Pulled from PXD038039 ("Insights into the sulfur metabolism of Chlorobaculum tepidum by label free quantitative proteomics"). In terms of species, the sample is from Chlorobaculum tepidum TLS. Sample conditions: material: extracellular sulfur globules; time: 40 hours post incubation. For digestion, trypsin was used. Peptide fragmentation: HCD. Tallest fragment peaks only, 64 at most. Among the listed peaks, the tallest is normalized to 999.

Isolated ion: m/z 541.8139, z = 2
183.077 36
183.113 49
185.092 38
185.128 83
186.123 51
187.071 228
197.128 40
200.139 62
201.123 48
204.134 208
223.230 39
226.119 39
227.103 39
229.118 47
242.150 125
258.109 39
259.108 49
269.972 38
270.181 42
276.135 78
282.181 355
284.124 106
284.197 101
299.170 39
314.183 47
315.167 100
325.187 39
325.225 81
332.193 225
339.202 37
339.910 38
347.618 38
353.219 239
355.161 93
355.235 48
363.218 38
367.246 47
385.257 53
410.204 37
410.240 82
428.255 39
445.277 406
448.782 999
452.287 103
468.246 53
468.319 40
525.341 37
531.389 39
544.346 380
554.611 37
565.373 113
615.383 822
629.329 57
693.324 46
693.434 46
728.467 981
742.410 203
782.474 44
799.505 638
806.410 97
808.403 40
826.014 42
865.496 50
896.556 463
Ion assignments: 204.134 (y2) | 332.193 (y3) | 445.277 (y4) | 544.346 (y5) | 615.383 (y6) | 728.467 (y7) | 799.505 (y8) | 896.556 (y9) | 448.782 (y9^2) | 187.071 (b2) | 284.124 (b3) | 355.161 (b4) | 468.246 (b5) | 186.123 (y2-H2O) | 314.183 (y3-H2O) | 315.167 (y3-NH3) | 428.255 (y4-NH3) | 782.474 (y8-NH3) | 185.128 (internal AL) | 227.103 (internal EP) | 242.150 (internal LQ) | 282.181 (internal PAL) | 284.197 (internal LAV) | 299.170 (internal LQG) | 353.219 (internal PALA) | 355.235 (internal ALAV) | 452.287 (internal PALAV) | 565.373 (internal PALAVL)
Match: GEPALAVLQGK, probability 99%
Mods: none | Elemental formula: C48H83N13O15 | Monoisotopic mass: 1081.6132 Da | Mass error: +0.1 ppm | Source protein: DNA helicase, putative (CT1622, Q8KC08) | Taxon: Chlorobaculum tepidum | Measured neutral mass: 1081.613 Da | Order not shown by the fragments: G1-E2, G10-K11